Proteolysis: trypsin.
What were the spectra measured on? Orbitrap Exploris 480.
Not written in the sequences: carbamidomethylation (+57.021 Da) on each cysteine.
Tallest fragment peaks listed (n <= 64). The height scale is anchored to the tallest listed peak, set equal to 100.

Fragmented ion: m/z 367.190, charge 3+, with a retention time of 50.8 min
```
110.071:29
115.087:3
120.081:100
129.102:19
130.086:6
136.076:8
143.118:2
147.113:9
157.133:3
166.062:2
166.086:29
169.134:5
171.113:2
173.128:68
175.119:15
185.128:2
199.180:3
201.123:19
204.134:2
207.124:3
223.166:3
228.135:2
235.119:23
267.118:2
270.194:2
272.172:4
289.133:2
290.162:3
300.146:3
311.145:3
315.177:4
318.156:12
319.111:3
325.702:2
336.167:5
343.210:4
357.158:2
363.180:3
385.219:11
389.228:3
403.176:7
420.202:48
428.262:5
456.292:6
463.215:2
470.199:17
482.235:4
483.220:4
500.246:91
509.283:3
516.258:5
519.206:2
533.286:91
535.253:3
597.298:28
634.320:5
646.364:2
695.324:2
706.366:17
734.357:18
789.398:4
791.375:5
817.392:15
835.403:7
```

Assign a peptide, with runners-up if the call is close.
- RLDDPHTVF (99%)

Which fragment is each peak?
166.086 -> y1 +F, 270.194 -> b2 +RL, 385.219 -> b3 +D, 500.246 -> b4 +D, 597.298 -> b5 +P, 734.357 -> b6 +H, 835.403 -> b7 +T, 482.235 -> b4-18, 483.220 -> b4-17, 817.392 -> b7-18, 706.366 -> a6, 173.128 -> int. TV-28, 201.123 -> int. TV, 207.124 -> int. PH-28, 235.119 -> int. PH, 318.156 -> int. PHT-18, 336.167 -> int. PHT, 110.071 -> H immonium, 120.081 -> F immonium

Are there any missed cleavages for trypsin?
Yes, 1; the enzyme did not cut after R1.

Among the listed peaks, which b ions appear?
b2, b3, b4, b5, b6 and b7.

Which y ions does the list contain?
y1.